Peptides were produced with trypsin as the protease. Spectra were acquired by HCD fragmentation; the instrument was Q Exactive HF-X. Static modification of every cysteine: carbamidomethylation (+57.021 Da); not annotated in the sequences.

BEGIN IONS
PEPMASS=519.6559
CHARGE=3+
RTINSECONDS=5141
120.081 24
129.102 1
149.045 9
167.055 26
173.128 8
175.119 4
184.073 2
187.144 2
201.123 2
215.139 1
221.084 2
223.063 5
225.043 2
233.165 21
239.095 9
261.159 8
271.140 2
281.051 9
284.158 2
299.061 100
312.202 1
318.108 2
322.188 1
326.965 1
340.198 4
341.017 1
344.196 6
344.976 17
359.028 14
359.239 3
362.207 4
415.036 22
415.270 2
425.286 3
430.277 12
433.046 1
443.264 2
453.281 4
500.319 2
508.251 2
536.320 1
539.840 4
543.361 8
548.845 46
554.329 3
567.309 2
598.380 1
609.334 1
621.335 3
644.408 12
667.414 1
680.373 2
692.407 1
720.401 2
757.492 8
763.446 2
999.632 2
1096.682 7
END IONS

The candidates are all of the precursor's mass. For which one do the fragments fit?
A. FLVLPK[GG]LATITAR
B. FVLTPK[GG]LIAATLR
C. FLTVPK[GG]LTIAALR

C. Looking at matched b and y ions, we get 2 for A, 7 for B and 13 for C.

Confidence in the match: 0.99
Peak identities: 548.845 (y9++) | 120.081 (F immonium) | 233.165 (a2) | 430.277 (y4) | 644.408 (y6) | 757.492 (y7) | 543.361 (y5) | 261.159 (b2) | 1096.682 (y9) | 344.196 (b3-H2O) | 539.840 (y9-H2O++) | 175.119 (y1) | 453.281 (int(PK[GG]L)) | 362.207 (b3) | 359.239 (y3) | 554.329 (int(PK[GG]LT)) | 443.264 (b4-H2O) | 999.632 (y8) | 500.319 (y8++) | 598.380 (y10++) | 667.414 (int(PK[GG]LTI))